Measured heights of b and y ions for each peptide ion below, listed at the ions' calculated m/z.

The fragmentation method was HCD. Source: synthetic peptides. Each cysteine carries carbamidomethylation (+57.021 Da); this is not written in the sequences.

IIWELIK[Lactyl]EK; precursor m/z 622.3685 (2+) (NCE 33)
147.113:9 y1, 227.175:26 b2, 276.155:9 y2, 413.255:5 b3, 476.271:60 y3
509.284:2 y7²⁺, 542.297:13 b4, 589.356:36 y4, 655.381:2 b5, 702.440:49 y5
831.482:49 y6, 1017.562:100 y7, 1130.646:9 y8

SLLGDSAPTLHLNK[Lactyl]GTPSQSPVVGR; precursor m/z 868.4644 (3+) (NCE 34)
175.119:19 y1, 201.123:68 b2, 232.140:19 y2, 264.169:2 y5²⁺, 314.207:10 b3
331.209:7 y3, 371.229:2 b4, 463.756:10 y9²⁺, 486.256:3 b5, 527.330:27 y5
573.288:2 b6, 614.362:22 y6, 644.325:3 b7, 742.421:10 y7, 824.942:14 y15²⁺
829.453:14 y8, 881.484:3 y16²⁺, 926.505:100 y9, 980.534:38 y18²⁺, 1016.053:7 y19²⁺
1027.553:11 y10, 1059.569:13 y20²⁺, 1084.575:43 y11, 1092.568:2 b11, 1117.082:6 y21²⁺
1137.092:11 b22²⁺, 1145.593:35 y22²⁺, 1202.135:14 y23²⁺, 1258.677:3 y24²⁺, 1284.691:16 y12
1319.695:4 b13, 1398.734:38 y13, 1511.818:24 y14, 1648.877:14 y15

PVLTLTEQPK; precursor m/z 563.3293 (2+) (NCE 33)
147.113:11 y1, 197.128:91 b2, 244.166:37 y2, 310.213:22 b3, 372.224:8 y3
411.260:9 b4, 501.267:9 y4, 524.344:2 b5, 602.314:24 y5, 715.398:28 y6
816.446:60 y7, 929.530:100 y8, 1028.599:23 y9

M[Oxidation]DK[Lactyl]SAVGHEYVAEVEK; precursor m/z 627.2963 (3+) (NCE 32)
147.113:89 y1, 252.637:1 y4²⁺, 263.070:30 b2, 275.613:1 b4²⁺, 276.155:49 y2
288.155:9 y5²⁺, 311.131:1 b5²⁺, 337.690:3 y6²⁺, 360.665:1 b6²⁺, 375.224:35 y3
389.176:4 b7²⁺, 457.705:17 b8²⁺, 463.186:56 b3, 504.266:19 y4, 522.227:26 b9²⁺
550.218:6 b4, 552.272:27 y9²⁺, 575.304:48 y5, 580.783:69 y10²⁺, 603.758:12 b10²⁺
630.317:40 y11²⁺, 653.293:7 b11²⁺, 665.836:39 y12²⁺, 674.372:34 y6, 688.811:7 b12²⁺
709.352:100 y13²⁺, 720.323:3 b6, 753.332:6 b13²⁺, 777.345:9 b7, 809.410:38 y14²⁺
837.435:47 y7, 866.923:20 y15²⁺, 966.478:48 y8, 1103.537:9 y9, 1160.558:22 y10
1206.510:1 b10, 1259.627:6 y11, 1305.578:2 b11, 1330.664:1 y12, 1417.696:3 y13
1505.658:1 b13

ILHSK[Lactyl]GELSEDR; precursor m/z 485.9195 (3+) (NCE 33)
175.119:30 y1, 227.175:2 b2, 253.614:3 y4²⁺, 290.146:27 y2, 310.156:2 y5²⁺
326.195:1 b5²⁺, 354.706:2 b6²⁺, 364.234:16 b3, 419.188:23 y3, 419.227:4 b7²⁺
451.266:6 b4, 506.221:100 y4, 519.285:1 b9²⁺, 615.291:3 y10²⁺, 619.305:33 y5
651.382:7 b5, 671.833:2 y11²⁺, 708.404:15 b6, 748.347:4 y6, 805.369:8 y7
837.446:30 b7, 950.531:2 b8, 1005.485:2 y8, 1092.517:5 y9

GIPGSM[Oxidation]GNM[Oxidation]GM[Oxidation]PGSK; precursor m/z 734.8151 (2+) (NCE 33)
147.113:100 y1, 171.113:26 b2, 234.145:30 y2, 268.166:12 b3, 325.187:99 b4
412.219:23 b5, 535.254:13 y5

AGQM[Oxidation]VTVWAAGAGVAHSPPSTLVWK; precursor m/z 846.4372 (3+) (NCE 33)
129.066:10 b2, 147.113:16 y1, 257.124:49 b3, 333.192:67 y2, 404.160:48 b4
432.261:17 y3, 503.228:16 b5, 545.345:4 y4, 576.314:6 y10²⁺, 604.276:7 b6
611.833:4 y11²⁺, 646.392:5 y5, 689.878:5 y13²⁺, 703.344:4 b7, 725.396:4 y14²⁺
753.907:16 y15²⁺, 789.425:28 y16²⁺, 824.944:24 y17²⁺, 830.477:7 y7, 889.424:4 b8
917.984:57 y18²⁺, 927.530:100 y8, 967.518:21 y19²⁺, 1014.562:37 y9, 1018.042:41 y20²⁺
1067.576:14 y21²⁺, 1141.094:4 y22²⁺, 1151.621:30 y10, 1222.658:29 y11, 1321.726:5 y12
1378.748:17 y13, 1449.785:5 y14, 1506.806:18 y15, 1577.844:14 y16, 1648.881:9 y17
1834.960:3 y18

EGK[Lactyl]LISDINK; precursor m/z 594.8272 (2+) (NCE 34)
147.113:15 y1, 187.071:2 b2, 261.156:52 y2, 374.240:24 y3, 387.187:68 b3
489.267:15 y4, 500.271:8 b4, 576.299:100 y5, 689.383:84 y6, 802.467:65 y7
1002.583:4 y8

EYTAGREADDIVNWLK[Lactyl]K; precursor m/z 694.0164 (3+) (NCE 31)
147.113:69 y1, 293.113:100 b2, 347.229:42 y2, 394.161:1 b3, 430.255:2 y6²⁺
460.313:6 y3, 497.217:1 b9²⁺, 611.273:8 b11²⁺, 646.392:11 y4, 678.321:2 b6
760.435:49 y5, 808.426:12 y13²⁺, 810.868:2 b14²⁺, 843.944:8 y14²⁺, 859.504:45 y6
867.410:3 b15²⁺, 894.468:26 y15²⁺, 972.588:4 y7, 993.427:4 b9, 1087.615:1 y8
1108.454:33 b10, 1202.642:5 y9, 1221.538:1 b11, 1320.607:1 b12

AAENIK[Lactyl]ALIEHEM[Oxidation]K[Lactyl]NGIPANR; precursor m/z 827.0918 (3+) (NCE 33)
143.081:18 b2, 175.119:17 y1, 272.124:7 b3, 289.162:2 y2, 360.199:3 y3
386.167:19 b4, 457.252:100 y4, 471.262:11 y8²⁺, 499.251:15 b5, 570.336:4 y5
627.357:12 y6, 677.830:14 y11²⁺, 699.367:4 b6, 741.400:15 y7, 742.352:6 y12²⁺
798.894:13 y13²⁺, 855.436:10 y14²⁺, 890.954:26 y15²⁺, 941.516:9 y8, 991.012:31 y16²⁺
1047.554:6 y17²⁺, 1088.552:7 y9, 1104.576:9 y18²⁺, 1217.594:12 y10, 1354.653:8 y11
1483.696:6 y12, 1596.780:2 y13

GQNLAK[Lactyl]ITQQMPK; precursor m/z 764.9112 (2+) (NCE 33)
147.113:27 y1, 186.087:68 b2, 244.166:61 y2, 300.130:59 b3, 375.206:22 y3
413.214:16 b4, 484.251:10 b5, 503.265:11 y4, 631.323:16 y5, 684.367:12 b6
732.371:60 y6, 845.455:65 y7, 1045.571:75 y8, 1116.608:100 y9, 1229.692:20 y10
1343.735:16 y11

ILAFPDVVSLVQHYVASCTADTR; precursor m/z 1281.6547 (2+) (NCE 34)
175.119:70 y1, 227.175:100 b2, 276.167:93 y2, 298.213:96 b3, 881.378:43 y8
1059.518:49 y19²⁺, 1143.510:38 y10, 1280.569:39 y11, 1408.627:56 y12, 1707.812:44 y15

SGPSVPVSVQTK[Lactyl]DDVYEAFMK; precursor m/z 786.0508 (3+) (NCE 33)
145.061:12 b2, 147.113:68 y1, 242.114:21 b3, 278.153:49 y2, 313.154:14 y5²⁺
329.146:26 b4, 425.222:36 y3, 428.214:36 b5, 496.259:51 y4, 525.267:12 b6
624.335:13 b7, 625.301:49 y5, 788.365:100 y6, 887.433:32 y7, 1002.460:41 y8
1117.487:80 y9, 1317.603:51 y10, 1418.651:49 y11, 1732.810:14 y14